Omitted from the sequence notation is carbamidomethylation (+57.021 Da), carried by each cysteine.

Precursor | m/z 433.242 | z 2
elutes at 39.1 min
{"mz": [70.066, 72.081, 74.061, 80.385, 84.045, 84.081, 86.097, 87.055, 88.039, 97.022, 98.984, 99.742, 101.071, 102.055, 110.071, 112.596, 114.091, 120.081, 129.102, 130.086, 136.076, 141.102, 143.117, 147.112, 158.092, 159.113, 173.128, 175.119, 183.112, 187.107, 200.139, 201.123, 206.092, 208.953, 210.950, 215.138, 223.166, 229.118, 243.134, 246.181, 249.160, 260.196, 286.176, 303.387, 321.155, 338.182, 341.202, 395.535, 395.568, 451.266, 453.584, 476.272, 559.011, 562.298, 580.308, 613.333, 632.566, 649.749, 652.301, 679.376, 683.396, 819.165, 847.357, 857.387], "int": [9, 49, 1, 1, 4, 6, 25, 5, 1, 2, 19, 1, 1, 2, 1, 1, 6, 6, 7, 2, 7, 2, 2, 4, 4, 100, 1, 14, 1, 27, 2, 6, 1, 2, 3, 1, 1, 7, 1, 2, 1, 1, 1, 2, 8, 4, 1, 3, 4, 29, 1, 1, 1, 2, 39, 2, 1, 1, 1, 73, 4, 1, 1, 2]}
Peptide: SVVELYR
How sure: 99%
Alternatives: n/a
Elemental formula: C39H64N10O12
Theoretical neutral mass: 864.4705 Da
Bonds covered: 5 of 6
Matched peaks: Imm-V = 72.081 | Imm-E-H2O = 84.045 | Imm-L/I = 86.097 | Imm-E = 102.055 | Imm-Y = 136.076 | y1-NH3 = 158.092 | a2 = 159.113 | y1 = 175.119 | b2 = 187.107 | internal VE-CO = 201.123 | internal EL-CO = 215.138 | internal VE = 229.118 | internal EL = 243.134 | b3 = 286.176 | y2-NH3 = 321.155 | y2 = 338.182 | y3 = 451.266 | y4-H2O = 562.298 | y4 = 580.308 | y5 = 679.376

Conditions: In terms of species, the sample is from Schistosoma mansoni. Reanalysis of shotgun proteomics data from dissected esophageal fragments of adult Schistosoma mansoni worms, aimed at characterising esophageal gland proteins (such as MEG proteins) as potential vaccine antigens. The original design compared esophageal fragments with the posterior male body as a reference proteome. Recorded for this sample: material: esophageal fragment of adult worm; time: adult, 45 days after mouse infection. Cleaved with trypsin. Instrument = Q Exactive HF.